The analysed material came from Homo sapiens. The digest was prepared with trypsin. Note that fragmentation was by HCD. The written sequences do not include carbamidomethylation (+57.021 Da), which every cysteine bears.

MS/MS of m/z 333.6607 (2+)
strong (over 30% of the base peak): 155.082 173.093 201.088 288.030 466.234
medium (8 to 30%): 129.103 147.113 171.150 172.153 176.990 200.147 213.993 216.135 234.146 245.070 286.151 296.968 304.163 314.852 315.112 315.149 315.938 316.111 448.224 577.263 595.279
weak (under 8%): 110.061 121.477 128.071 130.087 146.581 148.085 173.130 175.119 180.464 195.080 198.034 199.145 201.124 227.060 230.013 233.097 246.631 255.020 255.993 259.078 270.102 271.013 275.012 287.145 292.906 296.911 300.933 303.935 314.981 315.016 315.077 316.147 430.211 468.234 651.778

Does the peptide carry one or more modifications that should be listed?
Nope.

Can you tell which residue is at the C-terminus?
K, that is, lysine.

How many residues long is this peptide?
It contains 6 residues.

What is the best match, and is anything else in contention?
1. AEMTSK (very likely)

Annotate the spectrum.
129.103 is y1-H2O, 130.087 is y1-NH3, 147.113 is y1, 173.093 is a2, 201.088 is b2, 216.135 is y2-H2O, 233.097 is internal MT, 234.146 is y2, 448.224 is y4-H2O, 466.234 is y4, 577.263 is y5-H2O, 595.279 is y5

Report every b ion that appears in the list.
b2.

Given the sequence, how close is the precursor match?
The theoretical value, m/z 333.6600, yields a relative error of +2.1 ppm.

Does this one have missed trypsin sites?
There are none.